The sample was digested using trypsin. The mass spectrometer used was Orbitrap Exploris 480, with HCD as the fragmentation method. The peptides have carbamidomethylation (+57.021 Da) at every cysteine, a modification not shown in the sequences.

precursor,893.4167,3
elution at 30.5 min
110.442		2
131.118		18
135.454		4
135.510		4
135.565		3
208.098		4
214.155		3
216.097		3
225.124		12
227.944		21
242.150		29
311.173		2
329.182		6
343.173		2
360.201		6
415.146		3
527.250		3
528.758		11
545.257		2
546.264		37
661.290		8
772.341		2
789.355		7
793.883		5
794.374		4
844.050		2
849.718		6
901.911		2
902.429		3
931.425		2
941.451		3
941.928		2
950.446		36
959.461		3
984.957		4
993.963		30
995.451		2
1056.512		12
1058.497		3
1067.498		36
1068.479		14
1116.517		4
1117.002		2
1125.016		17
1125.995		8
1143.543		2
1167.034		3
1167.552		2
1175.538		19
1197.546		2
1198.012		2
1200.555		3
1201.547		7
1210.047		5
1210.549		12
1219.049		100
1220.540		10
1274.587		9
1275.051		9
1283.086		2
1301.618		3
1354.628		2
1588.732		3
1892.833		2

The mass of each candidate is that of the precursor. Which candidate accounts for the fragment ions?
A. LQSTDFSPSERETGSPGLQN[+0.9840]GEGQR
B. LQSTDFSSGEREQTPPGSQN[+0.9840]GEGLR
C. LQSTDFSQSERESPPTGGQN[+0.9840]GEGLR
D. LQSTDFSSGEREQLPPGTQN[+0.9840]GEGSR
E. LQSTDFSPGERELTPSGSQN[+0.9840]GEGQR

A, LQSTDFSPSERETGSPGLQN[+0.9840]GEGQR. Matches among the b and y ions: 23 for A, 10 for B, 10 for C, 10 for D and 15 for E.

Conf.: almost certain, 99%
Peak assignments:
- 360.201: y3
- 546.264: y5
- 661.290: y6
- 789.355: y7
- 902.429: y8
- 959.461: y9
- 1056.512: y10
- 528.758: y10 2+
- 1143.543: y11
- 1200.555: y12
- 1301.618: y13
- 793.883: y15 2+
- 901.911: y17 2+
- 950.446: y18 2+
- 993.963: y19 2+
- 1067.498: y20 2+
- 1125.016: y21 2+
- 1175.538: y22 2+
- 1219.049: y23 2+
- 1283.086: y24 2+
- 242.150: b2
- 329.182: b3
- 545.257: b5
- 343.173: y3-NH3
- 941.451: y9-H2O
- 941.928: y18-NH3 2+
- 984.957: y19-H2O 2+
- 1167.034: y22-NH3 2+
- 1210.047: y23-H2O 2+
- 1210.549: y23-NH3 2+
- 1274.587: y24-NH3 2+
- 225.124: b2-NH3
- 311.173: b3-H2O
- 527.250: b5-H2O
- 1058.497: b20-NH3 2+
- 214.155: a2
- 216.097: internal-QS